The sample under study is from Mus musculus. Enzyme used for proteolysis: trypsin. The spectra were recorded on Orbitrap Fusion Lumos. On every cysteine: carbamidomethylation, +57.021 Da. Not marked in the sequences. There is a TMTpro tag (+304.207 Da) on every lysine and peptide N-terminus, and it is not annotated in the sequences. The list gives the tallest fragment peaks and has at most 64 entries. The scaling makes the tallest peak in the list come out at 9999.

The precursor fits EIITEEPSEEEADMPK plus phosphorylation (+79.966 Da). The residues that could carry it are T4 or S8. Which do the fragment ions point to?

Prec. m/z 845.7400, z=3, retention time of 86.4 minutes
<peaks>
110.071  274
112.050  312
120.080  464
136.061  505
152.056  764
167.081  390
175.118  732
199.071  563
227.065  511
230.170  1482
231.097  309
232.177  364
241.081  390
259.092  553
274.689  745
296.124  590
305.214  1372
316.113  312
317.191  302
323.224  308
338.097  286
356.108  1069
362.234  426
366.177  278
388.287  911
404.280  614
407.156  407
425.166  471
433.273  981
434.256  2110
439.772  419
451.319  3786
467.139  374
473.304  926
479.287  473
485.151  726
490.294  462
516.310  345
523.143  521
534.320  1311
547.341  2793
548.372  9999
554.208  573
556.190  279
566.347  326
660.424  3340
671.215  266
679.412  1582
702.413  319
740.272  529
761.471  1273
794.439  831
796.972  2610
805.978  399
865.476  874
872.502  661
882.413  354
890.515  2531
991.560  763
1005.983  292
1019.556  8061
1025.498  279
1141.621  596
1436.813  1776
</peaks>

The observation of b_4 at 761.471, b_5 at 890.515 and b_6 at 1019.556 is consistent with S8 and inconsistent with T4. It sits on S8: EIITEEPS(+79.97)EEEADMPK.

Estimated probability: 99%
Fragment ions:
  548.372 y_2
  1019.556 b_6
  451.319 y_1
  660.424 b_3
  547.341 b_2
  890.515 b_5
  434.256 b_1
  679.412 y_3
  305.214 tag ion
  761.471 b_4
  865.476 y_5
  794.439 y_4
  991.560 a_6
  274.689 y_2 2+
  872.502 b_5-H2O
  259.092 internal-EE
  523.143 internal-EEPS(+79.97)
  241.081 internal-EE-H2O
  316.113 internal-EAD
  231.097 internal-TE